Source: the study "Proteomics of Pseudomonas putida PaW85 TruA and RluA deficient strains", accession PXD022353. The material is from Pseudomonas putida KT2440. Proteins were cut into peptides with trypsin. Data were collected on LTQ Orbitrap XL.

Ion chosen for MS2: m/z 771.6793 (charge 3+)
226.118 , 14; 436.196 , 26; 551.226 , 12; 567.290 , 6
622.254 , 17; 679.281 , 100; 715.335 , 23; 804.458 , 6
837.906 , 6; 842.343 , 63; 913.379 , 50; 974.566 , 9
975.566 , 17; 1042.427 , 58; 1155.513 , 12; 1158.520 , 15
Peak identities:
y3+ +TC[Carbamidomethyl]R 436.20
y4+ +D 551.23
y5+ +A 622.25
y6+ +G 679.28
y7+ +Y 842.34
y8+ +A 913.38
y9+ +E 1042.43
y10+ +I 1155.51
b7+ 715.34
b11+ 1158.52
int. PQ 226.12
Peptide: SKNNGVDPQSMIEAYGADTC[Carbamidomethyl]R
ID confidence: 90%
Mods: carbamidomethylation on C20
Calculated monoisotopic mass: 2312.0161 Da
Error: -0.0 ppm
Matched intensity: 90%
Bond coverage: 9 of 20
Organism: Pseudomonas putida